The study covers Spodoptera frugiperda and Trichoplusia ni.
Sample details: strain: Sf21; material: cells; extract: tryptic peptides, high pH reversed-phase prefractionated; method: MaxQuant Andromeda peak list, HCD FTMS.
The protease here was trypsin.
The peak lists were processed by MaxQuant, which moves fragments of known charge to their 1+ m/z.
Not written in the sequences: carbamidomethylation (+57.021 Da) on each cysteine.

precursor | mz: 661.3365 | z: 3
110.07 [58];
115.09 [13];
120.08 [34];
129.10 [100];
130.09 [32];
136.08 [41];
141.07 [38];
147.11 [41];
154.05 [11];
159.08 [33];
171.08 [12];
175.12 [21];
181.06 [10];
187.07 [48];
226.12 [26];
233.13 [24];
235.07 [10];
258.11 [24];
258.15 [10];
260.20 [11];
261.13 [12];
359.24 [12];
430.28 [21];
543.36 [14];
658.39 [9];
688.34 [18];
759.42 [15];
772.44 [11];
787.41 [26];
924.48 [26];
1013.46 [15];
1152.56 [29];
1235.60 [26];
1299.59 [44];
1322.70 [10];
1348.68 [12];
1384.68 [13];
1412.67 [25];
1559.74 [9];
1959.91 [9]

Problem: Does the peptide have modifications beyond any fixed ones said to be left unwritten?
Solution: The answer is yes: oxidation on M11.

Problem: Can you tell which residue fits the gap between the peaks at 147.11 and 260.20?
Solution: For a gap of 113.09, the match is leucine or isoleucine (L/I), with residue mass 113.08.

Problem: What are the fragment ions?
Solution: y1 +K 147.11, y2 +I 260.20, b6 688.34, b7 +V 787.41, b10 +HNN 1152.56, b11 +M(+15.99) 1299.59, b12 +L 1412.67, b13 +F 1559.74, y1-H2O 129.10, y1-NH3 130.09, y11-NH3 1348.68, b11-CH4SO 1235.60, a7 759.42, a12 1384.68, int(M(+15.99)L-CO) 233.13, int(M(+15.99)L) 261.13, immonium H 110.07, immonium F 120.08, immonium Y 136.08

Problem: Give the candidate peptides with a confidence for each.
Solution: ERPAYAVHNNM(+15.99)LFYIK
How sure: confident, 99%
Other possibilities: -

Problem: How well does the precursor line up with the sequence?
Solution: The calculated value is m/z 661.3366, and the resulting error is -0.2 ppm.

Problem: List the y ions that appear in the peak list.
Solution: y1 and y2.

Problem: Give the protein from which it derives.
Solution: Coatomer subunit alpha (LOC118270806, A0A9R0DV21, Spodoptera frugiperda), residues 329 to 344 (not unique: other genes encoding it, 2).

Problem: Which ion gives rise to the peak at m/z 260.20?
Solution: The ion y2 accounts for m/z 260.20: the last 2 residues (IK), charge 1+.